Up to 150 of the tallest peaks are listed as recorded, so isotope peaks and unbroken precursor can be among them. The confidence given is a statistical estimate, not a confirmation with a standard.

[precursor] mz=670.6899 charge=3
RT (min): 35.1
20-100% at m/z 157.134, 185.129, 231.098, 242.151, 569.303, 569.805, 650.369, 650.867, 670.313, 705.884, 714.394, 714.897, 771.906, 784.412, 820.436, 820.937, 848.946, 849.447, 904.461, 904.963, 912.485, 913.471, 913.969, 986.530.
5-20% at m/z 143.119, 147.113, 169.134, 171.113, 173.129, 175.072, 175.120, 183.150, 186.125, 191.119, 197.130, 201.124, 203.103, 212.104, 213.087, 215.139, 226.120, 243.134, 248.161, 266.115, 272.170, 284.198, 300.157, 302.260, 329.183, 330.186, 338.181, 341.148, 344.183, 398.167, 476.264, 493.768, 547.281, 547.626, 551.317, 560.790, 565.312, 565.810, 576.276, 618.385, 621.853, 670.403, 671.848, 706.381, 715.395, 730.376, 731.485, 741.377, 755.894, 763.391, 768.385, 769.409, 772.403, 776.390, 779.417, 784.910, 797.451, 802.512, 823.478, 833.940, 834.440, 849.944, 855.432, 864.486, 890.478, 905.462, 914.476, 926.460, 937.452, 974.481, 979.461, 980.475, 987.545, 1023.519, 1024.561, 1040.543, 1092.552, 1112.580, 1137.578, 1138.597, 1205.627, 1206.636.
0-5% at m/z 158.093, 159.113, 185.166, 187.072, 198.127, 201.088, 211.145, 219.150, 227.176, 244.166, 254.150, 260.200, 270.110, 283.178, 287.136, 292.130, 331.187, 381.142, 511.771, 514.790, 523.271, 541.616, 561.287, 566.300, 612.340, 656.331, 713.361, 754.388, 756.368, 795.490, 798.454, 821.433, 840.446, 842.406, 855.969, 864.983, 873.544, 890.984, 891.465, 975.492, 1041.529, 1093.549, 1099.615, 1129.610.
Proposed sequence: ALEGPDQGITEILMNRPR
Conf.: confident
PTMs: none; Molecular formula: C85H144N26O28S; Precursor error: +5.7 ppm; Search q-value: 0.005; Protein match: Enoyl-CoA hydratase domain containing 2 (ECHDC2, A0A5F5PY93); Order not shown by the fragments: A1-L2, E11-R16
Assigned peaks: [(143.119, "int. GI-CO"), (157.134, "a2"), (158.093, "y1-NH3"), (171.113, "int. GI"), (175.120, "y1"), (185.129, "b2"), (187.072, "int. EG"), (197.130, "int. IT-H2O"), (203.103, "int. TE-CO"), (213.087, "int. PD"), (215.139, "int. IT"), (227.176, "int. IL"), (231.098, "int. TE"), (243.134, "int. LE"), (270.110, "int. GPD"), (272.170, "y2"), (300.157, "int. LEG"), (341.148, "int. PDQ"), (344.183, "int. ITE"), (398.167, "int. GPDQ"), (514.790, "y8++"), (565.312, "y9++"), (565.810, "y9++ iso1"), (566.300, "y15+++"), (621.853, "y10++"), (650.369, "y11++"), (650.867, "y11++ iso1"), (656.331, "y5-NH3"), (705.884, "y12-NH3++"), (706.381, "y12-NH3++ iso1"), (714.394, "y12++"), (714.897, "y12++ iso1"), (715.395, "y12++ iso2"), (763.391, "y13-NH3++"), (769.409, "y6-NH3"), (771.906, "y13++"), (772.403, "y13++ iso1"), (820.436, "y14++"), (820.937, "y14++ iso1"), (821.433, "y14++ iso2"), (840.446, "y15-NH3++"), (848.946, "y15++"), (849.447, "y15++ iso1"), (849.944, "y15++ iso2"), (904.461, "y16-H2O++"), (904.963, "y16-H2O++ iso1"), (905.462, "y16-H2O++ iso2"), (913.471, "y16++"), (913.969, "y16++ iso1"), (914.476, "y16++ iso2"), (1112.580, "y9-NH3"), (1129.610, "y9")]

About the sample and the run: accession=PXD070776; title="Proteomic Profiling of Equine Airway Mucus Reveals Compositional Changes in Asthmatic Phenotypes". Organism(s): Equus caballus. Recorded for this sample: material: airway mucus from bronchoalveolar lavage fluid; extract: Alcian Blue precipitated mucus pellet, FASP tryptic digest. Cleaved with trypsin. Spectra were acquired by HCD fragmentation; the instrument was Q Exactive HF.